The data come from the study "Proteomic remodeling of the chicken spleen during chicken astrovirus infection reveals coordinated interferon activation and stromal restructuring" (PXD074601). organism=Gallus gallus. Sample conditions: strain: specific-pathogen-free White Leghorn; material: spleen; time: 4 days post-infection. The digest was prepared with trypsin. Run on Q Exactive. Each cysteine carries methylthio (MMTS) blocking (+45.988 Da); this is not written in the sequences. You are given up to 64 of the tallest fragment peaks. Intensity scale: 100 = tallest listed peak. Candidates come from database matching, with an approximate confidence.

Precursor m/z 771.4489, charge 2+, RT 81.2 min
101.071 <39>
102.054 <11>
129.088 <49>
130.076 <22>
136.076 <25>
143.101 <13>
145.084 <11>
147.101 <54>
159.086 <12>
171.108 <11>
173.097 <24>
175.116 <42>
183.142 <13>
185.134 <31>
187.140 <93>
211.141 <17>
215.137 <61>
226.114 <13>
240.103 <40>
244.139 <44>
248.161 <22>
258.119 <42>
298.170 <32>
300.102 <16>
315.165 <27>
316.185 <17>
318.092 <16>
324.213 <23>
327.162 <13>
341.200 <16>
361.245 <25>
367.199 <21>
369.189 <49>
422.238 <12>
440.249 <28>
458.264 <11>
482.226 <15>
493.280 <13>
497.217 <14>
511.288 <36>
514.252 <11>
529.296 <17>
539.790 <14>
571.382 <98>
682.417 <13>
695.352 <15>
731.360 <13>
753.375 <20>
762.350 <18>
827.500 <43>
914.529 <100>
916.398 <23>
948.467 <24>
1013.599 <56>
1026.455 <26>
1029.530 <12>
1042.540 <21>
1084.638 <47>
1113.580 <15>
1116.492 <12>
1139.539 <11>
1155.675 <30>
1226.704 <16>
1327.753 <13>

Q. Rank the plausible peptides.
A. TLTAAAVSGAQPILTK - 99%

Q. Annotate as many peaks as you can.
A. 101.07 imm Q | 215.14 b_2 | 248.16 y_2 | 315.17 internal TAAA | 316.19 b_3 | 361.25 y_3 | 440.25 b_5-H2O | 458.26 b_5 | 511.29 b_6-H2O | 529.30 b_6 | 571.38 y_5 | 682.42 y_6-NH3 | 827.50 y_8 | 914.53 y_9 | 1013.60 y_10 | 1084.64 y_11 | 1155.68 y_12 | 1226.70 y_13 | 1327.75 y_14

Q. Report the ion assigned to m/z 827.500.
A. m/z 827.500, ion y_8, the last 8 residues (GAQPILTK), charge 1+.